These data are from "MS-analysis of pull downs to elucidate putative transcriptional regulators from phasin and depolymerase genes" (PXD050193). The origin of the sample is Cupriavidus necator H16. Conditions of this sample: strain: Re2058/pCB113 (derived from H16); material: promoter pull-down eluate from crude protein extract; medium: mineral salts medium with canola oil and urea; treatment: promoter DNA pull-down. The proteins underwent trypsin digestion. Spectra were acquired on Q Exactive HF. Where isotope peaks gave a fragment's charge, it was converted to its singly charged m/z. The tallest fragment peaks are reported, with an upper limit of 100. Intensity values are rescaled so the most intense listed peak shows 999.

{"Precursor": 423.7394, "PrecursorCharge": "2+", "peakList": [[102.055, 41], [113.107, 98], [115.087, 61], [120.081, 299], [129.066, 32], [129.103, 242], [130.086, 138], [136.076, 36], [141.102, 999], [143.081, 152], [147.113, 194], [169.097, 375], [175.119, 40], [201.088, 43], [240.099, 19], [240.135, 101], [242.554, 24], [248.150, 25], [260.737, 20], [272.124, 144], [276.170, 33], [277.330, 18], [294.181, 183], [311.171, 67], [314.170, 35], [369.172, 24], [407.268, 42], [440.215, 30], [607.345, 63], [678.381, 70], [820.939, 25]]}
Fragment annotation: immonium E = 102.055 | internal-AA-CO = 115.087 | immonium F = 120.081 | y1-H2O = 129.103 | y1-NH3 = 130.086 | a2 = 141.102 | internal-AA = 143.081 | y1 = 147.113 | b2 = 169.097 | internal-AE = 201.088 | b3 = 240.135 | internal-AAE = 272.124 | y2-H2O = 276.170 | y2 = 294.181 | b4 = 311.171 | internal-AEI = 314.170 | y3 = 407.268 | b5 = 440.215 | y5 = 607.345 | y6 = 678.381
Interpretation: (+26.02)-AAAAEIFK
Confidence in the match: probable
Calculated monoisotopic mass: 845.4647 Da
Error: -0.5 ppm
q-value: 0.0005
Protein's organism: Cupriavidus necator
Measured neutral mass: 845.464 Da